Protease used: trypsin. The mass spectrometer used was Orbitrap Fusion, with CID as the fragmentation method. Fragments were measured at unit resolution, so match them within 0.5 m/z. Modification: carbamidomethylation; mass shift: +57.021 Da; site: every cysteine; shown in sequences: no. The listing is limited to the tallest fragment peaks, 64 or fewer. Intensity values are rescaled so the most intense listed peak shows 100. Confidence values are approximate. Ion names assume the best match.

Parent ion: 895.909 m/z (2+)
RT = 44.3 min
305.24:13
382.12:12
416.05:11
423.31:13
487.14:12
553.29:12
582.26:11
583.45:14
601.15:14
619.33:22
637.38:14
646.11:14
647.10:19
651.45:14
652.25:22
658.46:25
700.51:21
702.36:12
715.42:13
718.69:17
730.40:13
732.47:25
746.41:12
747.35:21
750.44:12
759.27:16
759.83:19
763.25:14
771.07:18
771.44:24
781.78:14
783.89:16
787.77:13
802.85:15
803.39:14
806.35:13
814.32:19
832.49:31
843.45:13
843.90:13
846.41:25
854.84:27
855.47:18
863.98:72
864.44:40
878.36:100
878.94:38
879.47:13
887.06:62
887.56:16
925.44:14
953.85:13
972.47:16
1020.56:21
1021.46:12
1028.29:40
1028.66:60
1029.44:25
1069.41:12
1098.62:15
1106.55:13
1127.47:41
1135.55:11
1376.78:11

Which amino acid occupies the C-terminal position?
Lysine, written K.

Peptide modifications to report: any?
Yes, record oxidation on M5.

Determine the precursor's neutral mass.
1789.803 Da, calculated as (m/z − 1.00728) × 2.

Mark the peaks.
{"y3": 305.24, "y6": 658.46, "y7": 771.44, "y10": 1028.66, "y11": 1127.47, "y16^2": 846.41, "b7": 763.25, "b10": 1020.56, "y5-H2O": 553.29, "b7-NH3": 746.41, "parent-H2O^2": 887.06, "b10 iso1": 1021.46}

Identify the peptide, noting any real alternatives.
VSSDM[Oxidation]QVGAELSHETGK
Posterior probability: 99%
Could also be: none close

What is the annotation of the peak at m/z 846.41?
Ion y16^2 is the peak at m/z 846.41: the last 16 residues (SSDMQVGAELSHETGK), charge 2+.

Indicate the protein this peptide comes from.
Uncharacterized protein (AB1Y20_001295, A0AB34K7E0), residues 280 to 296.